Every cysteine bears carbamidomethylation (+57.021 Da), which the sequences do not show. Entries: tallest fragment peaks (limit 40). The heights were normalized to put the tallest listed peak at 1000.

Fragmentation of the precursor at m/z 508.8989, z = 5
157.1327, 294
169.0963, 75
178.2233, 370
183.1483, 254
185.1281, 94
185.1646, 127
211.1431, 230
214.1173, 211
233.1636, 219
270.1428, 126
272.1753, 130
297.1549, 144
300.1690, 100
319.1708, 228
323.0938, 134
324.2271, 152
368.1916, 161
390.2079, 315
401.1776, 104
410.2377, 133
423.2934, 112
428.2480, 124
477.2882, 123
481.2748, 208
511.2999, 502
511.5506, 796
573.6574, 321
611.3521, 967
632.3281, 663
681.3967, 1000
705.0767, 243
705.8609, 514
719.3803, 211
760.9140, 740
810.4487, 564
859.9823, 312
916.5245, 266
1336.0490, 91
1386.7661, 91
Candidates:
* AAALTAPLLVVHGDKDRLIPVAGSR (0.90)
Molecular formula: C113H194N34O32
Theoretical neutral mass: 2539.4598 Da
Precursor error: -0.7 ppm
Share of listed intensity explained: 61%
Protein match: Monoacylglycerol lipase (MSMEG_0220, A0QNZ7)
Organism: Mycolicibacterium smegmatis
Interpreted peaks: 157.1327 = int. AL-CO | 169.0963 = int. AP | 183.1483 = int. PL-CO | 185.1281 = int. AL | 211.1431 = int. PL | 214.1173 = b3 | 270.1428 = int. TAP | 319.1708 = y3 | 324.2271 = int. PLL | 390.2079 = y4 | 410.2377 = b5-H2O | 423.2934 = int. PLLV | 428.2480 = b5 | 481.2748 = b6-H2O | 573.6574 = y16^3 | 611.3521 = y17^3 | 681.3967 = y19^3 | 705.0767 = y20^3 | 760.9140 = y14^2 | 810.4487 = y15^2 | 859.9823 = y16^2 | 916.5245 = y17^2

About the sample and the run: Biological source: Mycolicibacterium smegmatis. Conditions of this sample: material: cells; genotype: CarD-FLAG; treatment: anhydrotetracycline induction; dose: 1 ng/mL anhydrotetracycline; time: stationary phase (24 h); medium: Middlebrook 7H9 with 0.2% glycerol and 0.05% Tween 80; extract: anti-FLAG immunoprecipitation eluate. Proteins were proteolysed with trypsin. MS instrument: Orbitrap Fusion Lumos | fragmentation: HCD.